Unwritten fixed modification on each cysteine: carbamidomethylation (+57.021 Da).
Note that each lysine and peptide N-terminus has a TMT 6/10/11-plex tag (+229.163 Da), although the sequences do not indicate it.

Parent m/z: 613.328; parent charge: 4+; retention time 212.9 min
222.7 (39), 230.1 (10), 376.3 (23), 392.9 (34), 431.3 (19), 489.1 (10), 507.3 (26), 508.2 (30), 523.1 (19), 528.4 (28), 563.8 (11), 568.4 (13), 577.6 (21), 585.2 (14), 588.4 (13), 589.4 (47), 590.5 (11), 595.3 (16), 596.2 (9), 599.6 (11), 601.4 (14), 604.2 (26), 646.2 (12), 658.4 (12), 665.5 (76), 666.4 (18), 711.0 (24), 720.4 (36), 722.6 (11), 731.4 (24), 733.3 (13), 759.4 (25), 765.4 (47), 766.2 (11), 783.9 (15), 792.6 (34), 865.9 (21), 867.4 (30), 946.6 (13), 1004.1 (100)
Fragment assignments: 222.7 (y3^2) | 392.9 (y7^3) | 431.3 (y8^3) | 589.4 (b3) | 590.5 (b3 isotope) | 646.2 (y8^2) | 711.0 (y9^2) | 720.4 (b4) | 792.6 (y10^2) | 865.9 (y11^2) | 867.4 (b5) | 946.6 (b11^2) | 1004.1 (b12^2)
Shortlist:
1) VLFMFYEDMKEDIRR: 0.99
PTMs: only the fixed ones | Chemical formula: C106[13C]8H178N24[15N]2O29S2 | Precursor neutral mass: 2449.283 Da | Order not shown by the fragments: V1-F3, M9-E11, I13-R15

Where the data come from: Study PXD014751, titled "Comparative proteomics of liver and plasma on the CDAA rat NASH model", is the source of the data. Sample: Rattus norvegicus. The sample: strain: Han Wistar (RjHan:WI); time: 12 weeks on diet; diet: CDAA and CSAA animals mixed in one TMT plex. Digestion of the proteins employed trypsin. Acquired on Orbitrap Fusion Lumos with CID. Fragments were measured at unit resolution, so match them within 0.5 m/z.